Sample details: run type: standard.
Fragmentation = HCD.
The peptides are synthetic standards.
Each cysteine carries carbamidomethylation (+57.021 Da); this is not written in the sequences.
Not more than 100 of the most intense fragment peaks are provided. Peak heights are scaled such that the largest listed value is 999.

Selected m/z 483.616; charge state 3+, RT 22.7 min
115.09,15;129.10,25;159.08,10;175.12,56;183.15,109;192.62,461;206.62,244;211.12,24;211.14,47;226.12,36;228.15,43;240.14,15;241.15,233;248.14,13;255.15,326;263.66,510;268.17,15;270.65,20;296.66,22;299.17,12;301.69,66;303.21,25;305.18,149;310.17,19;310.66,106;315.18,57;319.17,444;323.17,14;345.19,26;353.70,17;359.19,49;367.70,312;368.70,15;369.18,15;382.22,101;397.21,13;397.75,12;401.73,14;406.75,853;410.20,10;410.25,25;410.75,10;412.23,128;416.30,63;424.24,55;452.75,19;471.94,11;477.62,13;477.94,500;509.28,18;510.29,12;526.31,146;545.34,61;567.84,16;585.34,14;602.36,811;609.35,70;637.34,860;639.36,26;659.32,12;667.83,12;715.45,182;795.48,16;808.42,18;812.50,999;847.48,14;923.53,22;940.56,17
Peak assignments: y1 (175.12), y2 (303.21), y3 (416.30), y4 (545.34), y5 (602.36), y5^2 (301.69), y6 (715.45), y7 (812.50), y7^2 (406.75), y8 (940.56), y10^2 (567.84), b2 (228.15), b3 (315.18), b4 (412.23), b4^2 (206.62), b5 (509.28), b5^2 (255.15), b6 (637.34), b6^2 (319.17), b7^2 (367.70), b8 (847.48), b8^2 (424.24), b9^2 (452.75), y5-NH3 (585.34), y7-NH3 (795.48), y7-H2O^2 (397.75), y8-NH3 (923.53), b2-NH3 (211.12), b6-H2O^2 (310.17), b6-NH3^2 (310.66), b7-NH3^2 (359.19), a6 (609.35), precursor-NH3^3 (477.94), internal-PL-CO (183.15), internal-PL (211.14), internal-PQ (226.12), internal-PLG (268.17), internal-PPQ (323.17), internal-PLGE (397.21), internal-SPPQ (410.20), internal-PLGEL (510.29)
Suggested sequence: ARSPPQPLGELKR [secure]
Modified residues: none
Elemental formula: C63H109N21O18
Share of listed intensity explained: 78%
Precursor neutral mass: 1447.826 Da